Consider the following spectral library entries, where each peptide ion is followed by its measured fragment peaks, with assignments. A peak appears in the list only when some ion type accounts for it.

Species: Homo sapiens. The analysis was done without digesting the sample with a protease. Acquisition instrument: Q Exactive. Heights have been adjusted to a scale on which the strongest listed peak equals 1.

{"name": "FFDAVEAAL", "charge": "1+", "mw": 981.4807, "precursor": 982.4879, "mz_values": [481.209, 410.171, 780.357, 580.276, 709.320, 851.388], "intensity_values": [1.00, 0.77, 0.71, 0.45, 0.35, 0.34], "annotation": ["b4", "b3", "b7", "b5", "b6", "b8"]}
ID confidence: firm

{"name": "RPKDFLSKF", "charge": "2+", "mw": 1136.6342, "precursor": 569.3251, "mz_values": [1137.640, 972.560, 757.433, 844.466, 826.455, 729.439, 816.468, 497.282, 954.550, 294.181, 644.352, 381.213, 641.366, 981.539, 120.079, 254.161], "intensity_values": [1.00, 0.43, 0.25, 0.25, 0.18, 0.13, 0.08, 0.08, 0.07, 0.06, 0.04, 0.04, 0.03, 0.02, 0.01, 0.01], "annotation": ["precursor", "b8", "b6", "b7", "b7-H2O", "a6", "a7", "b4", "b8-H2O", "y2", "b5", "y3", "y5", "y8", "F immonium", "b2"]}
ID confidence: firm